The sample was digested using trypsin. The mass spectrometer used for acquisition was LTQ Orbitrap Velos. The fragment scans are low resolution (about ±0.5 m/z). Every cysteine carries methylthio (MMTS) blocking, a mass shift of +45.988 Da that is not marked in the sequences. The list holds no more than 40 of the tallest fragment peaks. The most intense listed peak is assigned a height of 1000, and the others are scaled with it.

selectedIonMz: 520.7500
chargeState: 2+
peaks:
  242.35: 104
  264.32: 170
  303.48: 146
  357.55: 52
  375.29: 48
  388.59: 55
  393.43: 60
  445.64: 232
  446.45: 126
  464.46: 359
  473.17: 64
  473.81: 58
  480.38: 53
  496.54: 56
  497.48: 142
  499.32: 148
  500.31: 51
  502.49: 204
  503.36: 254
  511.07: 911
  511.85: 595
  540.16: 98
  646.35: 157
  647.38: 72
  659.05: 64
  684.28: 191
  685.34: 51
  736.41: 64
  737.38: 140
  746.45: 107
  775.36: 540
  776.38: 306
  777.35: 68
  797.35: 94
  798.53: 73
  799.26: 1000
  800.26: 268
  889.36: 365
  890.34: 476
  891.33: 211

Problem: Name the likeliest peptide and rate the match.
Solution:
1) LKDGFSCPK, 99%

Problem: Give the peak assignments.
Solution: 242.35 b2 | 375.29 y3-H2O | 464.46 y8++ | 480.38 y4 | 684.28 y6 | 685.34 y6 iso1 | 797.35 b7 | 799.26 y7 | 800.26 y7 iso1

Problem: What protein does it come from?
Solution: Chitin-binding type-2 domain-containing protein (BEMITA_LOCUS8951, A0A9P0F3C2), residues 157 to 165.

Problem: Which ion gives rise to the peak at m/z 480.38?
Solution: It is y4 at m/z 480.38: the last 4 residues (SCPK), charge 1+.

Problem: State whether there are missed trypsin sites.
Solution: Missed cleavages: 1; C-terminal to K2.

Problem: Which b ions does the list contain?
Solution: b2 and b7.